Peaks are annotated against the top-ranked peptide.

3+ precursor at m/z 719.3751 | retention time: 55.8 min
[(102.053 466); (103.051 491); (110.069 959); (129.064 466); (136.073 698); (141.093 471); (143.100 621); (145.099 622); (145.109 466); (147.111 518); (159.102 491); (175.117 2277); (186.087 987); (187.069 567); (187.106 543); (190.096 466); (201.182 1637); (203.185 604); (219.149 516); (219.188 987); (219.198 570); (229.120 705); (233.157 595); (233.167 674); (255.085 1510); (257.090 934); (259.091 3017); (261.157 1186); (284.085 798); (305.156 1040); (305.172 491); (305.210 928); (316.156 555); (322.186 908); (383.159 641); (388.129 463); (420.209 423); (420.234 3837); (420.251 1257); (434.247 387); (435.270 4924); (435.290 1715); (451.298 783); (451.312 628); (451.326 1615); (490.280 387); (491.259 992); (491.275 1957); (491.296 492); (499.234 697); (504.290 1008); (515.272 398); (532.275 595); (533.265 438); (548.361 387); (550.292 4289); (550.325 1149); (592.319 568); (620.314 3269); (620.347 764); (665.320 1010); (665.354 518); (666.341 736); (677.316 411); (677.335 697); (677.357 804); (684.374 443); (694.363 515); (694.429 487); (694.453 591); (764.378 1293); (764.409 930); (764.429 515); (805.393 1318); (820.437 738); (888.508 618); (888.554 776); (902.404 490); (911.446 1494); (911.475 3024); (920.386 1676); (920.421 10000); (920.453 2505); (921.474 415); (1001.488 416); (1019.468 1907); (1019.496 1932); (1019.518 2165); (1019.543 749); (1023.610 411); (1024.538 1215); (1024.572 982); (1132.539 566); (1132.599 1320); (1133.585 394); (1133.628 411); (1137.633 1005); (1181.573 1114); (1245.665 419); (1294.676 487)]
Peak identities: b6 = 920.42, y3 = 435.27, y4 = 550.29, b1 = 420.23, b3 = 620.31, y7 = 911.48, y1 = 175.12, b2 = 491.28, b7 = 1019.50, b8 = 1132.60, b5 = 805.39, y8 = 1024.54, internal-LF = 261.16, y2-NH3 = 305.16, y5 = 665.32, y9 = 1137.63, internal-GQ = 186.09, y6 = 764.41, intact tag = 305.21, y2 = 322.19, b4 = 677.34, a3 = 592.32, internal-EG = 187.07, b6-H2O = 902.40, imm E = 102.05, y4-NH3 = 533.27, b9 = 1245.67, b7-H2O = 1001.49
Putative peptide: (+304.21)-DAEGQDVLLFVDN(+0.98)IFR (99%)
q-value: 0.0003; Precursor neutral mass: 2155.103 Da; Stretches of unproven order: none

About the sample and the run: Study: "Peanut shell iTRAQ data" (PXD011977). Source species: Arachis hypogaea. Sample conditions: run type: fraction series; material: shell; extract: high-pH reversed-phase peptide fraction; itraq channels: mixed treatment conditions. Enzyme: trypsin. The instrument was TripleTOF 5600.